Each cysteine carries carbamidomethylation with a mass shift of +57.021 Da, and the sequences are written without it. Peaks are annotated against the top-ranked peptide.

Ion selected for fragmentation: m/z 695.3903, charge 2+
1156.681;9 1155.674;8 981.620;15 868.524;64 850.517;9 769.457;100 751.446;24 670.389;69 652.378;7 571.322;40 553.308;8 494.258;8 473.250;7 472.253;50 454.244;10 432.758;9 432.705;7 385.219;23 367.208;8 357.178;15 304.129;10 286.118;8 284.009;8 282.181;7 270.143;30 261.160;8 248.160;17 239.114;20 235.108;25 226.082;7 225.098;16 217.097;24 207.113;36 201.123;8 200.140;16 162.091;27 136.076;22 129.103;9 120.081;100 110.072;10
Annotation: {"110.072": "immonium H", "120.081": "immonium F", "129.103": "y1-H2O+", "201.123": "int. SL", "207.113": "a2+", "217.097": "b2-H2O+", "225.098": "int. SH", "235.108": "b2+", "239.114": "int. HT", "248.160": "y2+", "304.129": "b3-H2O+", "367.208": "y3-H2O+", "385.219": "y3+", "454.244": "y4-H2O+", "472.253": "y4+", "553.308": "y5-H2O+", "571.322": "y5+", "652.378": "y6-H2O+", "670.389": "y6+", "751.446": "y7-H2O+", "769.457": "y7+", "850.517": "y8-H2O+", "868.524": "y8+", "981.620": "y9+", "1155.674": "y11+", "1156.681": "y11+ M+1"}
Best hit: FSSSLVVVVSHTK [99%]
PTMs: none
Error: -0.2 ppm
Matched intensity: 80%
Protein: WD repeat domain phosphoinositide-interacting protein 1 (WIPI1, Q5MNZ9)
Location: 67-79
Residues whose order the peaks leave open: F1-S2, T12-K13

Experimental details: Derived from Homo sapiens. Fragmentation mode: HCD.